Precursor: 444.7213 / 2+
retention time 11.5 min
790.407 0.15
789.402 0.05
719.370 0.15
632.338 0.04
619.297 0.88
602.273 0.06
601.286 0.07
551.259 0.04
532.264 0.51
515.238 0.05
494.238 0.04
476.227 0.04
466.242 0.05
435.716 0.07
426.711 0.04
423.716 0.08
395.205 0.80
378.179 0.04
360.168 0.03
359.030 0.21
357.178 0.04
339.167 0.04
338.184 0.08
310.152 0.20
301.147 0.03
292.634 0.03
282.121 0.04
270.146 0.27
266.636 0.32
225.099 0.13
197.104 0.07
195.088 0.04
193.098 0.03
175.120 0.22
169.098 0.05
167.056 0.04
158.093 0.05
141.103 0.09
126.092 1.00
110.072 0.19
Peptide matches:
1) [Acetyl]-GK[Acetyl]SHGYR, 99%
Modifications: acetylation on the N-terminus and acetylation on K2
Theoretical neutral mass: 887.4250 Da
Mass error: +3.5 ppm
Intensity explained: 85%
Backbone bonds with an ion: 6 of 6
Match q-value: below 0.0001
Stretches of unproven order: none
What each peak is: H immonium at 110.072, K(ac)-NH3 immonium at 126.092, y1-NH3 at 158.093, y1 at 175.120, int HG at 195.088, int SH-CO at 197.104, int SH at 225.099, y4^2+ at 266.636, b2 at 270.146, int SHG at 282.121, y5-H2O^2+ at 301.147, y5^2+ at 310.152, y2 at 338.184, b3-H2O at 339.167, b3 at 357.178, y3-NH3 at 378.179, y3 at 395.205, parent-H2O^2+ at 435.716, a4 at 466.242, b4-H2O at 476.227, b4 at 494.238, y4-NH3 at 515.238, y4 at 532.264, b5 at 551.259, y5-H2O at 601.286, y5-NH3 at 602.273, y5 at 619.297, y6 at 789.402

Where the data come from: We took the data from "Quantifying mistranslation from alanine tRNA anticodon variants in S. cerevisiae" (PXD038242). Sample from Saccharomyces cerevisiae. Sample conditions: material: cells; medium: medium lacking leucine and uracil. Proteins were cut into peptides with trypsin. Acquisition: HCD on Orbitrap Eclipse.